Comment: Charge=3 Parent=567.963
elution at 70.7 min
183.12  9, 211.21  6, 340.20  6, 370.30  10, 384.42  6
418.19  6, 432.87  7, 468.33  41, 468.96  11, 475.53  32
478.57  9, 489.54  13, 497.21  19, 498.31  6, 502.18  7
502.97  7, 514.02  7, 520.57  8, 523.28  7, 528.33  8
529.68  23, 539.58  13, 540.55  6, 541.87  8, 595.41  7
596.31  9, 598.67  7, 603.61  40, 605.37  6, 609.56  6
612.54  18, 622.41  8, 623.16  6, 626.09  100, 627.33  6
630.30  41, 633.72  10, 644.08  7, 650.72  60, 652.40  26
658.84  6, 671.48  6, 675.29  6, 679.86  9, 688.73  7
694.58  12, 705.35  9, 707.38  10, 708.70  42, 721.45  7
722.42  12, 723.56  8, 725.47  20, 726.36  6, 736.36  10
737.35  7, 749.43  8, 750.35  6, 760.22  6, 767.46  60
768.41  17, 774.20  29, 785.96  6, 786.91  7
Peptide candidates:
* DALRSSHPIEVPIMH - 99%
Calculated mass: 1700.8668 Da
Explained intensity: 39%
Bond coverage: 8 of 14
Protein's organism: Schizosaccharomyces pombe
Fragment assignments:
183.12  9 none, 211.21  6 none, 340.20  6 none, 370.30  10 none, 384.42  6 b7++
418.19  6 none, 432.87  7 b8++, 468.33  41 y8++, 468.96  11 none, 475.53  32 none
478.57  9 none, 489.54  13 b9++, 497.21  19 y4, 498.31  6 y4 M+1, 502.18  7 none
502.97  7 none, 514.02  7 none, 520.57  8 none, 523.28  7 none, 528.33  8 none
529.68  23 none, 539.58  13 none, 540.55  6 none, 541.87  8 none, 595.41  7 none
596.31  9 y5, 598.67  7 none, 603.61  40 b11++, 605.37  6 none, 609.56  6 none
612.54  18 none, 622.41  8 none, 623.16  6 none, 626.09  100 none, 627.33  6 none
630.30  41 b6, 633.72  10 none, 644.08  7 none, 650.72  60 none, 652.40  26 none
658.84  6 none, 671.48  6 none, 675.29  6 none, 679.86  9 none, 688.73  7 none
694.58  12 none, 705.35  9 none, 707.38  10 y6-H2O, 708.70  42 b13++, 721.45  7 none
722.42  12 none, 723.56  8 none, 725.47  20 y6, 726.36  6 y6 M+1, 736.36  10 none
737.35  7 none, 749.43  8 none, 750.35  6 none, 760.22  6 none, 767.46  60 b7
768.41  17 b7 M+1, 774.20  29 b14++, 785.96  6 none, 786.91  7 none

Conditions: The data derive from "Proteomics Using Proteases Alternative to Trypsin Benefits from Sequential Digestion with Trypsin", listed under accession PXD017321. Sample species: Schizosaccharomyces pombe OY26. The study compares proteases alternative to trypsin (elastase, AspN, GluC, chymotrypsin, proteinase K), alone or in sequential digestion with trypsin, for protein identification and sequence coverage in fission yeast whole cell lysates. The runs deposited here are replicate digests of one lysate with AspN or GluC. Recorded for this sample: strain: oy26; material: whole cell lysate; extract: in-gel digest with AspN. The protease here was Asp-N. Recorded with CID fragmentation (instrument: LTQ Orbitrap Elite). MS2 resolution: low (0.5 m/z tolerance).